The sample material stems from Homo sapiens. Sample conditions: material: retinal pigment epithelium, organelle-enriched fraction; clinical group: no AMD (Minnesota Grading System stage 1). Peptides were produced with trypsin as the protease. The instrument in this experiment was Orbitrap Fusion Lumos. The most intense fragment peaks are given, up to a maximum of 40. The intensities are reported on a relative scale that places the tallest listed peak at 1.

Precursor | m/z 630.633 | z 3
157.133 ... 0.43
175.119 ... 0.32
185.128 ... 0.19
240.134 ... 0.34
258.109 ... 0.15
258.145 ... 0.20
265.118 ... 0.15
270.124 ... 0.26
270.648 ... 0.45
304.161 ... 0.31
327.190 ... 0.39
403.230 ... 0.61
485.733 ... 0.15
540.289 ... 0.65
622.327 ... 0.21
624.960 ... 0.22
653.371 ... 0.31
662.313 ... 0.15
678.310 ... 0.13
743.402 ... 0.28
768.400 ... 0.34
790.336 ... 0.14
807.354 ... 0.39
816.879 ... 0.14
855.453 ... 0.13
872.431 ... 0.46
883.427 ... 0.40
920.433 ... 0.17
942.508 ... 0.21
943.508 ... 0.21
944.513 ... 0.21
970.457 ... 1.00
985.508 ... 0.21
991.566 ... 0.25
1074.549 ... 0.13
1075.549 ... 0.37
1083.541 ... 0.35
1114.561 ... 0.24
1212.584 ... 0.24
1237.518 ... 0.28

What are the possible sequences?
KEYEQELSDDLHVER
Match confidence: 99%
Alternatives: none in contention

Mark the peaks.
970.457,y8
540.289,y4
403.230,y3
270.648,y4 2+
883.427,y7
327.190,y5 2+
807.354,b6
1083.541,y9
768.400,y6
240.134,b2-H2O
175.119,y1
653.371,y5
304.161,y2
1237.518,b10
1212.584,y10
624.960,precursor-NH3 3+
258.145,b2
920.433,b7
485.733,y8 2+
662.313,y11-NH3 2+
258.109,int. EQ
816.879,y13 2+
678.310,b5

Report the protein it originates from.
Large ribosomal subunit protein mL55 (MRPL55, Q7Z7F7), residues 104 to 118.

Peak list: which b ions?
b2, b5, b6, b7 and b10.

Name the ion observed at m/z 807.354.
For m/z 807.354, the assignment is b6: the first 6 residues (KEYEQE), charge 1+.

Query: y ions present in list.
y1, y2, y3, y4, y5, y6, y7, y8, y9, y10 and y13.